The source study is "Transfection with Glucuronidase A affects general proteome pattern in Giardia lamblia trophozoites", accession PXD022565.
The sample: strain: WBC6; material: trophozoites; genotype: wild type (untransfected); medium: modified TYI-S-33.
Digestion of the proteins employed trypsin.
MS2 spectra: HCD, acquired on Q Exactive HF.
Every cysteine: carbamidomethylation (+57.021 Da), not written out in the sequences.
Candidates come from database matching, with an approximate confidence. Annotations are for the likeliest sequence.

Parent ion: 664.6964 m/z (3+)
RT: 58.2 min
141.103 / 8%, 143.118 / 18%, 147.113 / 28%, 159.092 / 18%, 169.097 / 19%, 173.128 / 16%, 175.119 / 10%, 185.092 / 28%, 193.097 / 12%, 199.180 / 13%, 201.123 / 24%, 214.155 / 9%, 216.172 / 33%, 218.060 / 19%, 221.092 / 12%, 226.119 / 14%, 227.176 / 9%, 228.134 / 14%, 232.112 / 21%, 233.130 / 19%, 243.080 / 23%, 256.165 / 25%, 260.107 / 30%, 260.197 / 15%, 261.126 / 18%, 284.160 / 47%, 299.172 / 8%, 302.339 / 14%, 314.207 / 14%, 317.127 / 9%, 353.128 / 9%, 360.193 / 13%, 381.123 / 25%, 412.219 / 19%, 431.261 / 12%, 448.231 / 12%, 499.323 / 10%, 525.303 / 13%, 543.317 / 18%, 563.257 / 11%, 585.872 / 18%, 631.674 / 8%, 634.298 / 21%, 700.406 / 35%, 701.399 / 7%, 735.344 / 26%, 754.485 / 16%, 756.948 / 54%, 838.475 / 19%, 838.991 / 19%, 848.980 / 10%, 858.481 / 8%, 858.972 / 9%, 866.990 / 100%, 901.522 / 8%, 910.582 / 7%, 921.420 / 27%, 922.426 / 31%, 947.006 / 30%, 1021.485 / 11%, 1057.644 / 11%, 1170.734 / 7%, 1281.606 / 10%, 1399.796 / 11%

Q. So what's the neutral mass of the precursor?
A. Computed: 1991.067 Da. Method: (m/z − 1.00728) × 3.

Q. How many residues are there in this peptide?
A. It contains 17 residues.

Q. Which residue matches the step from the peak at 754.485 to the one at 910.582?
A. The gap amounts to 156.097; the matching residue is arginine (R) at residue mass 156.101.

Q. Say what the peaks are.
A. 147.11 y1, 260.20 y2, 431.26 y4, 754.49 y7, 910.58 y8, 1057.64 y9, 1170.73 y10, 585.87 y10++, 1399.80 y12, 700.41 y12++, 756.95 y13++, 838.48 y14++, 866.99 y15++, 947.01 y16++, 631.67 y16+++, 260.11 b2, 317.13 b3, 858.48 y15-NH3++, 232.11 a2, 381.12 CGY internal

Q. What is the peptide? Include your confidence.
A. VCGYLNDLFRPILGNLK (99%)